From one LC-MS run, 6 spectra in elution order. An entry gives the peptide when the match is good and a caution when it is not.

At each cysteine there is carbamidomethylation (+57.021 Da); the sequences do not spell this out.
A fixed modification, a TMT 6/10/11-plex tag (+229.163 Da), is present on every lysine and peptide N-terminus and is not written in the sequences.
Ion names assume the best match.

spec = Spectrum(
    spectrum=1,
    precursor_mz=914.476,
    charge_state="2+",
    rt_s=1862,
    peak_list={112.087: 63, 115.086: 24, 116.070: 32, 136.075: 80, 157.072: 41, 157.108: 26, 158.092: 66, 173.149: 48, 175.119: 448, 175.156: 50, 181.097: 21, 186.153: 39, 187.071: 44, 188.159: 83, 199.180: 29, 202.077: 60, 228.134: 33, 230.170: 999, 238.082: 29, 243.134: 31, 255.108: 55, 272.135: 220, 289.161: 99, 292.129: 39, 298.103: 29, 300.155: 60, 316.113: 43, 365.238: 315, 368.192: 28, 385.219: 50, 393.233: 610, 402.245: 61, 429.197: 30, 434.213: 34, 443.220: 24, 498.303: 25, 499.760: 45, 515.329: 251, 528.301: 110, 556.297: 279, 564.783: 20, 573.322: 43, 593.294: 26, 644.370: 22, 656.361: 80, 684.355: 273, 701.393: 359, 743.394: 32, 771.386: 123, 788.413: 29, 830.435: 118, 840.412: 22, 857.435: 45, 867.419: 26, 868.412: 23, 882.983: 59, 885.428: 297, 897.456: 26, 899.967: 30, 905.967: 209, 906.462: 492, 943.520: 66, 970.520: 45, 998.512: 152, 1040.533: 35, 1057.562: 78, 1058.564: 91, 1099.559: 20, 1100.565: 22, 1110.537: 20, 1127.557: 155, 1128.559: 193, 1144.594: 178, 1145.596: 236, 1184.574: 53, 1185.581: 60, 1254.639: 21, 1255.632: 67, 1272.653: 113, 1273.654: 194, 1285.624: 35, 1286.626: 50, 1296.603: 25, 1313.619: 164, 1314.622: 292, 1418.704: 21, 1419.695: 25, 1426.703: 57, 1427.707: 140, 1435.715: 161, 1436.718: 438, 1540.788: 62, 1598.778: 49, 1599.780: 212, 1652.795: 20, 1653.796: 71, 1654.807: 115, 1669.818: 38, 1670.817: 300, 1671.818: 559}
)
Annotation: {"y1": 175.119, "y2": 289.161, "y3": 402.245, "y4": 515.329, "y5": 644.370, "y6": 701.393, "y7": 830.435, "y8": 943.520, "y9": 1057.562, "y10": 1144.594, "y11": 1272.653, "y12": 1435.715, "b1": 393.233, "b2": 556.297, "b3": 684.355, "b4": 771.386, "b5": 885.428, "b6": 998.512, "b7": 1127.557, "b8": 1184.574, "b9": 1313.619, "b10": 1426.703, "y1-18": 157.108, "y1-17": 158.092, "y2-17": 272.135, "y3-17": 385.219, "y4-17": 498.303, "y9-17": 1040.533, "y11-18": 1254.639, "y11-17": 1255.632, "b5-18": 867.419, "b7-17": 1110.537, "b9-17": 1296.603, "a1": 365.238, "a2": 528.301, "a3": 656.361, "a4": 743.394, "a5": 857.435, "a6": 970.520, "a7": 1099.559, "a9": 1285.624, "p-17^2+": 905.967, "int. EG": 187.071, "int. NI": 228.134, "int. IE": 243.134, "int. YQ": 292.129, "int. EGE-18": 298.103, "int. IEG": 300.155, "int. EGE": 316.113, "int. IEGE": 429.197, "immonium R-17": 112.087, "immonium Y": 136.075, "intact tag": 230.170, "y9 isotope": 1058.564, "a7 isotope": 1100.565, "b7 isotope": 1128.559, "y10 isotope": 1145.596, "b8 isotope": 1185.581, "a9 isotope": 1286.626}
Candidate sequences:
  YYQSNIEGELINR [0.50]
  YYQSNIEGEIINR [0.50]
Leucine and isoleucine cannot be told apart here.

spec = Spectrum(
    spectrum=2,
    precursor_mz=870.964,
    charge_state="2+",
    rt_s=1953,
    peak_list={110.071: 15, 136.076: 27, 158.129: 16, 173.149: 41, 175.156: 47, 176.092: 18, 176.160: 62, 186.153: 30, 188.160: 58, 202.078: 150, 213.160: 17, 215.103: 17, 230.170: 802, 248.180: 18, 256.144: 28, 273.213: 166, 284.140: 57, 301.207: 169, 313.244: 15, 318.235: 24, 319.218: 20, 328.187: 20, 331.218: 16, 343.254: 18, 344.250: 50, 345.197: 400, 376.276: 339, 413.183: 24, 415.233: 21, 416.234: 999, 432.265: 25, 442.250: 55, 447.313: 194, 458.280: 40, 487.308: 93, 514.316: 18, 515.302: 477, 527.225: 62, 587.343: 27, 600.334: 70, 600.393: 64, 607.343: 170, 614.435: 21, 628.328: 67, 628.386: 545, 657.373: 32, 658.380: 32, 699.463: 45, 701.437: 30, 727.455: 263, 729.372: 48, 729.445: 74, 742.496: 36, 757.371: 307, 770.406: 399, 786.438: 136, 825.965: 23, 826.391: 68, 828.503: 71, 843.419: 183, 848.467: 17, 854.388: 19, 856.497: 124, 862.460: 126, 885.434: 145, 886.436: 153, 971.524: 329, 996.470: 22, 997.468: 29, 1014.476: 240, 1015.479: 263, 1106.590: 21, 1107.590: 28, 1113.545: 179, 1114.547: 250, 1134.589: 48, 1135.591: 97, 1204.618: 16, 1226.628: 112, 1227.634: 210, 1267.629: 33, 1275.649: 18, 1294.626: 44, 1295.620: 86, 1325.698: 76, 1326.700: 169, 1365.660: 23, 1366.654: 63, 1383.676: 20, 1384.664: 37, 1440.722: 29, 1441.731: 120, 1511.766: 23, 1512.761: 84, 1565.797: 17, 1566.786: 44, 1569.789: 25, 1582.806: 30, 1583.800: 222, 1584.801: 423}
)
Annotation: {"y1": 376.276, "y2": 447.313, "y3": 607.343, "y4": 770.406, "y5": 885.434, "y6": 1014.476, "y7": 1113.545, "y8": 1226.628, "y9": 1325.698, "y10": 1440.722, "b1": 301.207, "b2": 416.234, "b3": 515.302, "b4": 628.386, "b5": 727.455, "b6": 856.497, "b7": 971.524, "b8": 1134.589, "b9": 1294.626, "b10": 1365.660, "y6-18": 996.470, "a1": 273.213, "a3": 487.308, "a4": 600.393, "a5": 699.463, "a6": 828.503, "a8": 1106.590, "p-17^2+": 862.460, "int. VL": 213.160, "int. DV": 215.103, "int. DVL": 328.187, "immonium Y": 136.076, "intact tag": 230.170, "y5 isotope": 886.436, "y6 isotope": 1015.479, "a8 isotope": 1107.590}
Candidate sequences:
  ADVLVEDYCAK [0.99]
Chemical formula: C71[13C]8H127N15[15N]2O24S; Explained intensity: 60%

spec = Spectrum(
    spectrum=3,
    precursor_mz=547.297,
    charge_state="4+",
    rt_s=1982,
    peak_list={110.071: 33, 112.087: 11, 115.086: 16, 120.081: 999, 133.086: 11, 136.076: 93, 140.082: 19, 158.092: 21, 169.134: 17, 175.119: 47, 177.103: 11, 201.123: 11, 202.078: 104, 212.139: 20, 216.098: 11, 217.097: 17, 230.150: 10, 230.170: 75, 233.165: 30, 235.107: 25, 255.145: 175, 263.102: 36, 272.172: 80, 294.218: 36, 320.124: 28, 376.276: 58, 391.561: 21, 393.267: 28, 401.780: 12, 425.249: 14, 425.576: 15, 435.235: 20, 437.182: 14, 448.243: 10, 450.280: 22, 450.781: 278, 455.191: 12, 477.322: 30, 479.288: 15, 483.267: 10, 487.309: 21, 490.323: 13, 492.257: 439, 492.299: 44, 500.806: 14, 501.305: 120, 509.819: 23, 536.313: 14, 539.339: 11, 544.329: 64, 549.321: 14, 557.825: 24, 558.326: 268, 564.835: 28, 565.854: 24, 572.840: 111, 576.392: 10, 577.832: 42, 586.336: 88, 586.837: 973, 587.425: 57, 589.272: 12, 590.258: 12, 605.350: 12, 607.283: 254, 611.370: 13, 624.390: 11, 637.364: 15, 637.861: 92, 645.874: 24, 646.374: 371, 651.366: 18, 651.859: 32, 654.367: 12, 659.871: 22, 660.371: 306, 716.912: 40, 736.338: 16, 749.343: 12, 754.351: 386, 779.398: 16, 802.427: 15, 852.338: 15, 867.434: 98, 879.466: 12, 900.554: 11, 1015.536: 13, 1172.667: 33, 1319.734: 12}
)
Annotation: {"y1": 175.119, "y2": 272.172, "y3": 435.235, "y4": 492.257, "y5": 607.283, "y6": 754.351, "y7": 867.434, "b1": 587.425, "b1^2+": 294.218, "b3^2+": 393.267, "b4": 900.554, "b4^2+": 450.781, "b5^2+": 501.305, "b6^2+": 558.326, "b7": 1172.667, "b7^2+": 586.837, "b8": 1319.734, "b8^2+": 660.371, "b9^2+": 716.912, "y1-17": 158.092, "y2-17": 255.145, "y5-18": 589.272, "y5-17": 590.258, "y6-18": 736.338, "b5-18^2+": 492.299, "b6-18^2+": 549.321, "b7-18^2+": 577.832, "b8-18^2+": 651.366, "b8-17^2+": 651.859, "int. TN": 216.098, "int. FD-28": 235.107, "int. FD": 263.102, "int. FDG": 320.124, "immonium R-17": 112.087, "immonium F": 120.081, "immonium Y": 136.076, "intact tag": 230.170}
Candidate sequences:
  KPTDTNGFIFDGYPR [0.99]
Chemical formula: C95[13C]8H154N22[15N]2O28; Explained intensity: 76%

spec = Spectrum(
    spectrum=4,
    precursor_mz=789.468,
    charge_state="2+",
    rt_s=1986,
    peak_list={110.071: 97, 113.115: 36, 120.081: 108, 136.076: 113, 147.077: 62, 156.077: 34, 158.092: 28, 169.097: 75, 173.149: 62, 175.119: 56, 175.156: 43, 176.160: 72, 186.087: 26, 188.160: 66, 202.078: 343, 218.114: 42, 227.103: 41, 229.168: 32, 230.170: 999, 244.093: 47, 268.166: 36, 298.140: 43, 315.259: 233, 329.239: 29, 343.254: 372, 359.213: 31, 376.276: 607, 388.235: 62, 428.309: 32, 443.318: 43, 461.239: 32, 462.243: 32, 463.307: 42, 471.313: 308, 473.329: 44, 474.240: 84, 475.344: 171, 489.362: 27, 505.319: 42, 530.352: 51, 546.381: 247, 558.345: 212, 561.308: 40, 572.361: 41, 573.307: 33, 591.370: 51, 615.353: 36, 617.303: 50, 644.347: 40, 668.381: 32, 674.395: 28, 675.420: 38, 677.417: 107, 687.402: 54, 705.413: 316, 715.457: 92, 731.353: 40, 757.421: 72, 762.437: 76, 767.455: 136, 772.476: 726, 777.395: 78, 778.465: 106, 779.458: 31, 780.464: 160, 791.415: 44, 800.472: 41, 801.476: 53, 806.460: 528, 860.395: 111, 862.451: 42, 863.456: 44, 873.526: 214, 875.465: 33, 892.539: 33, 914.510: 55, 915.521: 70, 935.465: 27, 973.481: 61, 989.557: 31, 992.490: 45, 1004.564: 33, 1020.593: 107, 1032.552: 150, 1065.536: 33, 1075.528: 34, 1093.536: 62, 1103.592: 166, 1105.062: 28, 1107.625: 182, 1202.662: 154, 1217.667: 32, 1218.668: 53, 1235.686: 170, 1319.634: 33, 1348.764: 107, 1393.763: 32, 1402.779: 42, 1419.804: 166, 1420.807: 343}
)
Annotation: {"y1": 376.276, "y2": 475.344, "y3": 546.381, "y4": 675.420, "y5": 772.476, "y6": 873.526, "y7": 1020.593, "y8": 1107.625, "y9": 1235.686, "b1": 343.254, "b2": 471.313, "b3": 558.345, "b4": 705.413, "b5": 806.460, "b7": 1032.552, "b8": 1103.592, "b9": 1202.662, "y9-18": 1217.667, "b4-18": 687.402, "a1": 315.259, "a2": 443.318, "a3": 530.352, "a4": 677.417, "a5": 778.465, "a7": 1004.564, "p-18^2+": 780.464, "int. PE": 227.103, "int. PEA": 298.140, "immonium F": 120.081, "intact tag": 230.170}
Candidate sequences:
  LQSFTPEAVK [0.99]
Chemical formula: C67[13C]8H122N14[15N]2O20; Explained intensity: 61%

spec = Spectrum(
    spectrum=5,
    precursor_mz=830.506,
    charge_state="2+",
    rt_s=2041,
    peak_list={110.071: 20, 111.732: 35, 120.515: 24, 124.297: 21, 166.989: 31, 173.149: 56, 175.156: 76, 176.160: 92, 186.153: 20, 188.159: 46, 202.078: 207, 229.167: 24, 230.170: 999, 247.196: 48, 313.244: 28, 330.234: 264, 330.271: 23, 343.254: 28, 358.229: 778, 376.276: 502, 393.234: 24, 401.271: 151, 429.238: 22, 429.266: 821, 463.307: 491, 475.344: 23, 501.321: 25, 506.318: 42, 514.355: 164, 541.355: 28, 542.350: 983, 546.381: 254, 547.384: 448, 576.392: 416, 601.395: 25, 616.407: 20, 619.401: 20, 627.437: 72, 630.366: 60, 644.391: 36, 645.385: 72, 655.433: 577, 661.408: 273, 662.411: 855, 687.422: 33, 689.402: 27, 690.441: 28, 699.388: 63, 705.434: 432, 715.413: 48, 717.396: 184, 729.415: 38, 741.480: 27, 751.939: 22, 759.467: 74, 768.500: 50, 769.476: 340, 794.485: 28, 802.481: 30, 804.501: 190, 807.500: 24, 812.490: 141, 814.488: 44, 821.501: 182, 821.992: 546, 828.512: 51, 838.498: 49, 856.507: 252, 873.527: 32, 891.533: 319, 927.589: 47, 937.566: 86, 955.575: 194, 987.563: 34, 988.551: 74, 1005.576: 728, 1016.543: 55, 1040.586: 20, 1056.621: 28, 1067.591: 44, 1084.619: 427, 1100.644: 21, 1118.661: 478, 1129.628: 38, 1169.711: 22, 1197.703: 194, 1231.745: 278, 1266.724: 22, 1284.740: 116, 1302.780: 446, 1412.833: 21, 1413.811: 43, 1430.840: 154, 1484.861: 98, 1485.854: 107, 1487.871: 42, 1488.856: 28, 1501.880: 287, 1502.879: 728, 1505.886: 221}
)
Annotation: {"y1": 376.276, "y2": 463.307, "y3": 576.392, "y4": 705.434, "y5": 804.501, "y6": 891.533, "y7": 1005.576, "y8": 1118.661, "y9": 1231.745, "y10": 1302.780, "b1": 358.229, "b2": 429.266, "b3": 542.350, "b4": 655.433, "b5": 769.476, "b6": 856.507, "b7": 955.575, "b8": 1084.619, "b9": 1197.703, "b10": 1284.740, "y4-18": 687.422, "y6-18": 873.527, "y7-18": 987.563, "y7-17": 988.551, "y8-18": 1100.644, "b6-18": 838.498, "b7-18": 937.566, "b8-17": 1067.591, "b10-18": 1266.724, "a1": 330.234, "a2": 401.271, "a3": 514.355, "a4": 627.437, "a5": 741.480, "a6": 828.512, "a8": 1056.621, "a9": 1169.711, "p-18^2+": 821.501, "p-17^2+": 821.992, "intact tag": 230.170}
Candidate sequences:
  QALINSVELSK [0.99]
Chemical formula: C68[13C]8H132N16[15N]2O22; Explained intensity: 68%

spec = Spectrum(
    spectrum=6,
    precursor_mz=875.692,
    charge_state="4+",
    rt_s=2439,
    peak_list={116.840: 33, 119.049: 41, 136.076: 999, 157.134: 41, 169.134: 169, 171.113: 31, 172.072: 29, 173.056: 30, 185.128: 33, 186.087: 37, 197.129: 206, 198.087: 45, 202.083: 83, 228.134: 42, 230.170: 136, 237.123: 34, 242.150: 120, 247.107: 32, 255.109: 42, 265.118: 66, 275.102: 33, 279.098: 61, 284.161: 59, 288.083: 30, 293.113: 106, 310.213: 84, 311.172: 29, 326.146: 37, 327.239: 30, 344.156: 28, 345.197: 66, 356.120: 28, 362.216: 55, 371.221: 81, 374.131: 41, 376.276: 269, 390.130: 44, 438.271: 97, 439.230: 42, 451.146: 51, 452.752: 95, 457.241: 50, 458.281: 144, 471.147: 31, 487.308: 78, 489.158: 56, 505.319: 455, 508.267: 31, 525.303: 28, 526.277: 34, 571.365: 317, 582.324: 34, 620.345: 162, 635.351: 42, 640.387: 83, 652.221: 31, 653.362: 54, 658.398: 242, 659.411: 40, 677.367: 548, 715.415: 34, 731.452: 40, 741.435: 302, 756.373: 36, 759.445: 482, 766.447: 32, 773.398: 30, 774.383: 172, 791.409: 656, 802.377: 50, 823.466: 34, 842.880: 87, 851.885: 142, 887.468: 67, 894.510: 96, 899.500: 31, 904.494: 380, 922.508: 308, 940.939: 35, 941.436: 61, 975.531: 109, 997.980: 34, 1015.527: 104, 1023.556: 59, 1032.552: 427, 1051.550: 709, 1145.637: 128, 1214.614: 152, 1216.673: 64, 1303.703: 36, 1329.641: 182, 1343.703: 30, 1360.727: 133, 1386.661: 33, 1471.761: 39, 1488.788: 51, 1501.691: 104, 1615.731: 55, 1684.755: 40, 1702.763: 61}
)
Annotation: {"y1": 376.276, "y2": 505.319, "y3": 620.345, "y4": 677.367, "y5": 791.409, "y6": 904.494, "y6^2+": 452.752, "y7": 975.531, "y8": 1032.552, "y9": 1145.637, "y10": 1216.673, "y11": 1303.703, "y12": 1360.727, "y13": 1488.788, "y16^2+": 899.500, "b1": 345.197, "b2": 458.281, "b3": 571.365, "b4": 658.398, "b5": 759.445, "b6": 922.508, "b7": 1051.550, "b8": 1214.614, "b9": 1329.641, "b10": 1386.661, "b11": 1501.691, "b12": 1615.731, "b13": 1702.763, "y2-18": 487.308, "y5-18": 773.398, "y5-17": 774.383, "y6-17": 887.468, "y8-17": 1015.527, "y8-17^2+": 508.267, "y12-17": 1343.703, "y13-17": 1471.761, "b4-18": 640.387, "b5-18": 741.435, "b13-18": 1684.755, "a5": 731.452, "a6": 894.510, "a7": 1023.556, "int. AL-28": 157.134, "int. PV-28": 169.134, "int. LG": 171.113, "int. NG": 172.072, "int. DG": 173.056, "int. AL": 185.128, "int. QG": 186.087, "int. PV": 197.129, "int. NS": 202.083, "int. LN": 228.134, "int. TY-28": 237.123, "int. IQ": 242.150, "int. TY-18": 247.107, "int. TY": 265.118, "int. YE-18": 275.102, "int. YD": 279.098, "int. SPV": 284.161, "int. DGD": 288.083, "int. YE": 293.113, "int. PVI": 310.213, "int. QGSA": 344.156, "int. GDNS": 374.131, "int. PVIQ": 438.271, "int. YDGD": 451.146, "int. PVIQGS": 582.324, "immonium Y": 136.076, "intact tag": 230.170}
Candidate sequences:
  DLLSTYEYDGDNSPVIQGSALGALNGDEK [0.99]
Chemical formula: C146[13C]8H241N35[15N]2O55; Explained intensity: 88%

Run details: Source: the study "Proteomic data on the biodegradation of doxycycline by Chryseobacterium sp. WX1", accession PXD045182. Derived from Chryseobacterium sp. P567. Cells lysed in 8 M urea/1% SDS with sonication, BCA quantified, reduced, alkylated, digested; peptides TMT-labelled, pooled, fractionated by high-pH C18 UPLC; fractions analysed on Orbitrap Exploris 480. Sample conditions: strain: WX1; material: cells; time: 24 h; medium: doxycycline degradation medium. enzyme=trypsin. Instrument used: Orbitrap Exploris 480. Fragmentation used: HCD.